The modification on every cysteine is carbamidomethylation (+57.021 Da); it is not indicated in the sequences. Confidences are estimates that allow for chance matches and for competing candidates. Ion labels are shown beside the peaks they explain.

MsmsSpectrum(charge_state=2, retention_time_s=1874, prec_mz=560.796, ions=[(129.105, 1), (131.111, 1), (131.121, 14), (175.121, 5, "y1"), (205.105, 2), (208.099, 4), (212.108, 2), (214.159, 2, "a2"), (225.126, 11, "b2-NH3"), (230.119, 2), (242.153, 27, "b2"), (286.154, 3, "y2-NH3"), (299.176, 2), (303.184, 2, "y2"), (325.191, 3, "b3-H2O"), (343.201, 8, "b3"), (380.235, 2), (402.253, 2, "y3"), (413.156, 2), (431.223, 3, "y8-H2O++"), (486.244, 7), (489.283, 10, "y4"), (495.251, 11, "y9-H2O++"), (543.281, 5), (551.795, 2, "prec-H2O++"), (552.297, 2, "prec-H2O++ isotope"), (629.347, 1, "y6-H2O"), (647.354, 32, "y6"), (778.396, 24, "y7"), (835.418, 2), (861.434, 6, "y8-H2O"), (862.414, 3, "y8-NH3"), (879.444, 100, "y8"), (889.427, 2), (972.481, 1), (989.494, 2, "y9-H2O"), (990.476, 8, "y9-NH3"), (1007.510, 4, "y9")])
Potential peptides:
1) IQTMSASVQR | 0.99
PTMs: none
Elemental formula: C45H81N15O16S
Matched intensity: 85%
From protein: Autoimmune regulator (AIRE, O43918)
Residues: 181-190
Order taken from the database: S5-A6

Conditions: The sample is from Homo sapiens. Precursor fragmentation: HCD.